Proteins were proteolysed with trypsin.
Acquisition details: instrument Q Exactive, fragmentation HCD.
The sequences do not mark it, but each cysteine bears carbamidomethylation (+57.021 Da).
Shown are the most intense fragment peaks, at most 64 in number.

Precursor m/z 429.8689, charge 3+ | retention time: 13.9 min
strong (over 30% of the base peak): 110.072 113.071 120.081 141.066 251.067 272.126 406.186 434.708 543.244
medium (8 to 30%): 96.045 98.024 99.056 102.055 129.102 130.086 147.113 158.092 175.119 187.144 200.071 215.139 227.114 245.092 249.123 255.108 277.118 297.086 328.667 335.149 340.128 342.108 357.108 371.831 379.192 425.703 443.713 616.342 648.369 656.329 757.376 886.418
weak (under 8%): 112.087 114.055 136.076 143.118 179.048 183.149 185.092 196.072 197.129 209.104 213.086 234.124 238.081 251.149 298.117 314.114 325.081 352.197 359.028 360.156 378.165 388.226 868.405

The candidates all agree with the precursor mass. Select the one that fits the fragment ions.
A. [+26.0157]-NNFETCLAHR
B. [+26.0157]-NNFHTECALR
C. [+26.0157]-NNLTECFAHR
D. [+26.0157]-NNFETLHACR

D: [+26.0157]-NNFETLHACR.

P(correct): 85%
Peak labels: imm. E at 102.055, imm. H at 110.072, imm. R-17 at 112.087, a1 at 113.071, imm. F at 120.081, b1 at 141.066, y1-17 at 158.092, y1 at 175.119, TL-28 internal at 187.144, TL-18 internal at 197.129, HA internal at 209.104, TL internal at 215.139, a2 at 227.114, b2-17 at 238.081, FE-28 internal at 249.123, LH internal at 251.149, b2 at 255.108, y4(2+) at 272.126, FE internal at 277.118, y5(2+) at 328.667, y2 at 335.149, TLH internal at 352.197, FET-18 internal at 360.156, FET internal at 378.165, y6(2+) at 379.192, y3 at 406.186, y7-18(2+) at 434.708, y7(2+) at 443.713, y4 at 543.244, y5 at 656.329, y6 at 757.376, y7-18 at 868.405, y7 at 886.418